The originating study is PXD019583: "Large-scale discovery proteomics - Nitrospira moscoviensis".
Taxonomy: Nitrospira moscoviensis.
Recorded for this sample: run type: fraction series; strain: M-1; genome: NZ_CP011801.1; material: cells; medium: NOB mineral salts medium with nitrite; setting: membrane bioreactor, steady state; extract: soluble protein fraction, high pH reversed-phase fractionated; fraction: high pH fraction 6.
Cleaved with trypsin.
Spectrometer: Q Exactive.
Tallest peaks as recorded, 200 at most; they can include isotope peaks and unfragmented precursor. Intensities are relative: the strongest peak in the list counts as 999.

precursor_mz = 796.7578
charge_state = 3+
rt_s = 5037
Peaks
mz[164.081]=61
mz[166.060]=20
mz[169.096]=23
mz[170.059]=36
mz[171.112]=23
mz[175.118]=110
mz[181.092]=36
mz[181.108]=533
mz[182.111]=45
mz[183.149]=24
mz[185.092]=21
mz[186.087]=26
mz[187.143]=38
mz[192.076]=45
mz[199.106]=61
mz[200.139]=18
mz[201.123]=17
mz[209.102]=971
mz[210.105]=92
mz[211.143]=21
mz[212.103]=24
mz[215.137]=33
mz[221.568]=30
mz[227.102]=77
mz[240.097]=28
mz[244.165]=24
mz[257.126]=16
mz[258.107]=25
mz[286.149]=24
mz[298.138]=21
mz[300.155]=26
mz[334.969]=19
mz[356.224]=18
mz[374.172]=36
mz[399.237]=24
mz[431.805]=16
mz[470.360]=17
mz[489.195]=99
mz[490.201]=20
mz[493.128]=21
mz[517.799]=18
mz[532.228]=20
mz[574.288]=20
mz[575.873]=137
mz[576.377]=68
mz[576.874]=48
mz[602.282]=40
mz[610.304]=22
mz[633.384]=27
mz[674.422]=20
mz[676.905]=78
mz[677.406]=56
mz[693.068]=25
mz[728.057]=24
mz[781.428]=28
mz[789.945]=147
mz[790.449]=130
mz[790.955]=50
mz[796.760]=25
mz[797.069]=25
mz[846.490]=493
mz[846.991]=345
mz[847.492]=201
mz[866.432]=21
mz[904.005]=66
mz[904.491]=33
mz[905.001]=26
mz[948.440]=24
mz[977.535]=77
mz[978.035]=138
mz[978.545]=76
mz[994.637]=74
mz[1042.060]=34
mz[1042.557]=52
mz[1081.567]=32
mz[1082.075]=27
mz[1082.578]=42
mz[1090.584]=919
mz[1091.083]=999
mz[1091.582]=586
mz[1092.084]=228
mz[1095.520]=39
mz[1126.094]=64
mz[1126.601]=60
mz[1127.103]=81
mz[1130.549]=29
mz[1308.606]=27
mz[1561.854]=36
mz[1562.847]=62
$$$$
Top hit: HAPEFDLPESDRPILLAAIGAR (near certain)
Monoisotopic mass: 2387.2597 Da | Matched intensity: 88% | Cleavages seen: 12 of 21 | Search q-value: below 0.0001 | Taxon: Nitrospira moscoviensis | Precursor neutral mass: 2387.252 Da | Stretches of unproven order: P8-E9, P13-A21
What each peak is: 169.10 internal-AP, 171.11 internal-IG, 175.12 y1, 181.11 a2, 182.11 a2 isotope, 183.15 internal-LP-CO, 199.11 internal-PE-CO, 209.10 b2, 210.11 b2 isotope, 211.14 internal-LP, 227.10 internal-PE, 286.15 y3-NH3, 298.14 internal-APE, 374.17 internal-PEF, 399.24 y4-NH3, 489.20 internal-PEFD, 490.20 internal-PEFD isotope, 575.87 y11^2+, 576.38 y11^2+ isotope, 576.87 y11^2+ 2nd isotope, 602.28 internal-PEFDL, 633.38 y12^2+, 676.91 y13^2+, 677.41 y13^2+ isotope, 781.43 y15-NH3^2+, 789.95 y15^2+, 790.45 y15^2+ isotope, 790.96 y15^2+ 2nd isotope, 796.76 p^3+, 846.49 y16^2+, 846.99 y16^2+ isotope, 847.49 y16^2+ 2nd isotope, 904.01 y17^2+, 977.54 y18^2+, 978.04 y18^2+ isotope, 994.64 y10, 1042.06 y19^2+, 1042.56 y19^2+ isotope, 1081.57 y20-H2O^2+, 1082.08 y20-H2O^2+ isotope, 1082.58 y20-H2O^2+ 2nd isotope, 1090.58 y20^2+, 1091.08 y20^2+ isotope, 1091.58 y20^2+ 2nd isotope, 1092.08 y20^2+ 3rd isotope, 1126.09 y21^2+, 1126.60 y21^2+ isotope, 1127.10 y21^2+ 2nd isotope, 1561.85 y15-NH3, 1562.85 y15-NH3 isotope